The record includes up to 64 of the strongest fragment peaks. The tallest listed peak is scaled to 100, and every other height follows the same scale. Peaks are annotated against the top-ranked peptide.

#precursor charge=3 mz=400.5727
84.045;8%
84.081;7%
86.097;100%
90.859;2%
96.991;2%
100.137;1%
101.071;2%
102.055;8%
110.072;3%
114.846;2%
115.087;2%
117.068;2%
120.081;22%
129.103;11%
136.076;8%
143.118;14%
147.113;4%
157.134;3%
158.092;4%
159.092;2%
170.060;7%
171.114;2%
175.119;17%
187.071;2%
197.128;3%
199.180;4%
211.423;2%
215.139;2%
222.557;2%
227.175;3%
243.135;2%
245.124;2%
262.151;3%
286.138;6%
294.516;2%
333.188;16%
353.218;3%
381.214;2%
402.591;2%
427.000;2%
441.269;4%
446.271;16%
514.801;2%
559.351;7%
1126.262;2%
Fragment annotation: E-H2O immonium (84.045), L/I immonium (86.097), a1 (102.055), y1-NH3 (158.092), y1 (175.119), b2 (187.071), internal II-CO (199.180), internal IE-CO (215.139), internal II (227.175), internal IE (243.135), y2-NH3 (245.124), y2 (262.151), b3 (286.138), y3 (333.188), b4-H2O (381.214), y4 (446.271), y5 (559.351)
Plausible peptides:
* EGVIIEILASR - secure
Modified residues: none | Elemental formula: C53H94N14O17 | Precursor mass error: +3.4 ppm | Bonds covered: 7 of 10 | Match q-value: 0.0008 | Neutral mass: 1198.696 Da | Residues the ladder does not order: E1-G2, I4-E6

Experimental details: This one is from Homo sapiens. Cells lysed in urea/thiourea/CHAPS buffer, proteins stacked in acrylamide gel, in-gel trypsin digestion; label-free LC-MS on Ultimate 3000 RSLC with 2 h gradient and Q Exactive Plus, data-dependent top10; MaxQuant LFQ. The sample: strain: RT-112; material: cultured cells; genotype: empty vector control; health: urothelial carcinoma; medium: DMEM GlutaMAX with 10% fetal calf serum. Digestion was done with trypsin. Fragmentation | HCD.